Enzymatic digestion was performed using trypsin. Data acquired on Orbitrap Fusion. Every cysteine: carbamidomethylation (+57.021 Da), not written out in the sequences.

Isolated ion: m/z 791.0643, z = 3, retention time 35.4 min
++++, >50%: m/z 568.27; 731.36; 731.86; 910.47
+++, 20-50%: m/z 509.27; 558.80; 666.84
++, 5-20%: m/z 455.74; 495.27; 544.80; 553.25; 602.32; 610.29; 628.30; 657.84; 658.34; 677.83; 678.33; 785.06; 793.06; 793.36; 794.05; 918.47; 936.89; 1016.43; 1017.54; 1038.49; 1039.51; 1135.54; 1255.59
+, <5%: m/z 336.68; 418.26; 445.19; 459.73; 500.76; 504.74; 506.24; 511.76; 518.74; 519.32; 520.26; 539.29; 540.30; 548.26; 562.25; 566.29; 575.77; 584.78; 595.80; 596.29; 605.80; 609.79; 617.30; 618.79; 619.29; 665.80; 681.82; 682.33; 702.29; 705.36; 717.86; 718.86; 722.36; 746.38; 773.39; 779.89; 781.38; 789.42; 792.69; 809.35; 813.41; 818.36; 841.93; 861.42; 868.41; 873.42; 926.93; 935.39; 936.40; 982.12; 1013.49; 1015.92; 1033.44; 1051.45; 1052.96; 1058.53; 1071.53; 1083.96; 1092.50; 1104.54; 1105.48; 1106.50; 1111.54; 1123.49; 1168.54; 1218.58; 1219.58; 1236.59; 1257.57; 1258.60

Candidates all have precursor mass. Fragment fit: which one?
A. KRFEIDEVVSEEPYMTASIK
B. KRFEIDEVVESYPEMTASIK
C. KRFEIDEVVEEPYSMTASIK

A fits best. b and y ions that find a matching peak: 24 for A, 16 for B and 13 for C.

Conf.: very strong
Annotated peaks:
* 910.47 = y8
* 731.86 = b12++ M+1
* 731.36 = b12++
* 509.27 = b8++
* 558.80 = b9++
* 666.84 = b11++
* 455.74 = y8++
* 602.32 = b10++
* 1039.51 = y9
* 1017.54 = b8
* 785.06 = prec-H2O+++
* 658.34 = b11-NH3++
* 677.83 = y12++
* 628.30 = y11++
* 657.84 = b11-H2O++
* 1255.59 = y11
* 918.47 = b7
* 619.29 = y11-H2O++
* 418.26 = y4
* 1168.54 = y10
* 459.73 = b7++
* 813.41 = y7
* 789.42 = b6
* 584.78 = y10++
* 779.89 = b13++
* 861.42 = b14++
* 519.32 = y5
* 1104.54 = b19-NH3++
* 926.93 = b15++
* 500.76 = b8-NH3++
* 445.19 = internal VSEE
* 718.86 = y13-NH3++
* 722.36 = b12-H2O++
* 520.26 = y9++
* 575.77 = y10-H2O++
Probably mixed in: LDTHVYSGYSIPPNYDSMIAK (3+, m/z 791.05): b5 566.29, y9 1038.49, b10 1123.49, y10 1135.54, b11 1236.59